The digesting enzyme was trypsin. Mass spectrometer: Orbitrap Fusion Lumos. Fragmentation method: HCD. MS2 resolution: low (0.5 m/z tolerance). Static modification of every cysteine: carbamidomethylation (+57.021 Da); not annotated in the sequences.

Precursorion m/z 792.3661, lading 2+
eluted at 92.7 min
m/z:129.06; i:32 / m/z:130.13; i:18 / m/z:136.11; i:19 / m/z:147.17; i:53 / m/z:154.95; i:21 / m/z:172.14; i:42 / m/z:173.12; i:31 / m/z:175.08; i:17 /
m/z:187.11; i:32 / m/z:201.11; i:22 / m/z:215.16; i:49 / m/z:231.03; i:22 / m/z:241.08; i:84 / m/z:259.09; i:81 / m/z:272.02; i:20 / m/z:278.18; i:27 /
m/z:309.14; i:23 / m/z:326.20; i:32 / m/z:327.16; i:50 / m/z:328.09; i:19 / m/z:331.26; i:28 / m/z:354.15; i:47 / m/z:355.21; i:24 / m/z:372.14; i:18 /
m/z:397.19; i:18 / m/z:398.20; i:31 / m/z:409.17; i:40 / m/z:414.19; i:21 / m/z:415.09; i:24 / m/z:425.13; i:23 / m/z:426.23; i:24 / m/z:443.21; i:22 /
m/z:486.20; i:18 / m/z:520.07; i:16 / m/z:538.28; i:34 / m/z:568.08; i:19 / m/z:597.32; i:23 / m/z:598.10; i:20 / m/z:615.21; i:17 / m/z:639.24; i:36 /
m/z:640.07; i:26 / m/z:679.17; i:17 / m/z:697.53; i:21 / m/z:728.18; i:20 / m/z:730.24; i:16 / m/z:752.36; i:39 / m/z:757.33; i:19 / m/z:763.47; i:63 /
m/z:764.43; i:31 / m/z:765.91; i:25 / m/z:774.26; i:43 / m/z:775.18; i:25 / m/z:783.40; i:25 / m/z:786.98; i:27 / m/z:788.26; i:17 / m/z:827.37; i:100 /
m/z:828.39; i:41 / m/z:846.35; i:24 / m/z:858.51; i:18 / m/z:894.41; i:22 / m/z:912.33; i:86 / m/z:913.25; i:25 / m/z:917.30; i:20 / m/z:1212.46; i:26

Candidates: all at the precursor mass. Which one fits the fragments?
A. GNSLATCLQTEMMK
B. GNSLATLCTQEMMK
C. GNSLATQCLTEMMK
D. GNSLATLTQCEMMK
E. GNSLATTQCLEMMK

Best fit: C

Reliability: very high
Ion assignments:
129.06,y1-H2O
147.17,y1
154.95,b2-NH3
172.14,b2
231.03,a3
241.08,b3-H2O
259.09,b3
278.18,y2
354.15,b4-H2O
372.14,b4
409.17,y3
425.13,b5-H2O
426.23,b5-NH3
443.21,b5
538.28,y4
639.24,y5
752.36,y6
783.40,prec-H2O++
894.41,y7-H2O
912.33,y7
913.25,y7 13C
1212.46,y10